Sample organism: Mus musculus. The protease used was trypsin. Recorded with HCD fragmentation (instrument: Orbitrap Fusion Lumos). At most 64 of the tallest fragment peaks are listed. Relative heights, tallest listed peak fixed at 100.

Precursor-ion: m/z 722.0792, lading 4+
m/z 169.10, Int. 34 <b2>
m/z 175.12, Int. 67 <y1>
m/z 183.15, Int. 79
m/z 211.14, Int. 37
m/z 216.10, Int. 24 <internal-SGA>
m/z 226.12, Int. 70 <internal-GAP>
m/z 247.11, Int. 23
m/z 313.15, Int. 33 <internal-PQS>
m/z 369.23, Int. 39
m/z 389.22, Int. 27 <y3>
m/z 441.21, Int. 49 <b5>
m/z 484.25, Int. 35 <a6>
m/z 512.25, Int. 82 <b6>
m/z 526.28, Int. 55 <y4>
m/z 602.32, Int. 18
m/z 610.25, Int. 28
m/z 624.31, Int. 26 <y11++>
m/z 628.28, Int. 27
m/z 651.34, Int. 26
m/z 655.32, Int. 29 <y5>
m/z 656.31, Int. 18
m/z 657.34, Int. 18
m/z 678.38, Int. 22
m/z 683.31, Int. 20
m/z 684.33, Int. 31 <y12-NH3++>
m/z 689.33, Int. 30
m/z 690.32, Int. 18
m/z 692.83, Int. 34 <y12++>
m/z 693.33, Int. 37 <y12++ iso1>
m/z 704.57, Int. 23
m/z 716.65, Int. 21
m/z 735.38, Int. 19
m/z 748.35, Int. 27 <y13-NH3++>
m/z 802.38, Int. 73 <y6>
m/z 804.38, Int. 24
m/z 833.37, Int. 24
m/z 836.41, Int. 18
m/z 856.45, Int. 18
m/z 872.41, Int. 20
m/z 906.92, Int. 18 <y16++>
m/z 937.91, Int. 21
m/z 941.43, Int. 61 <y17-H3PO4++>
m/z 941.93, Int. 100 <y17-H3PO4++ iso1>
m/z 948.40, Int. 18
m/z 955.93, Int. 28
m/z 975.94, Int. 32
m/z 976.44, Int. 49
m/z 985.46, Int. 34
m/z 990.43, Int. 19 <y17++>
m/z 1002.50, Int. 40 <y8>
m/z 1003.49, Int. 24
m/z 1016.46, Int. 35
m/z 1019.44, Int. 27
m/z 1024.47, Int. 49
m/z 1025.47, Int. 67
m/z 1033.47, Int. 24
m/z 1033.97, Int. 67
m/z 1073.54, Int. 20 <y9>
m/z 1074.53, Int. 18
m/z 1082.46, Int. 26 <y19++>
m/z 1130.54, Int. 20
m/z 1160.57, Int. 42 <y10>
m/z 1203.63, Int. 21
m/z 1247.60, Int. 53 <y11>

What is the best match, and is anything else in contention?
APQSGAPLPSS(ph)GNEQHSSASIFEHVDR [90%]; or APQSGAPLPS(ph)SGNEQHSSASIFEHVDR [10%]
Positional isomers that this scan does not fully resolve.

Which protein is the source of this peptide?
UPF0606 protein KIAA1549 (Kiaa1549, Q68FD9), residues 1434 to 1460 (not unique: other genes encoding it, 1).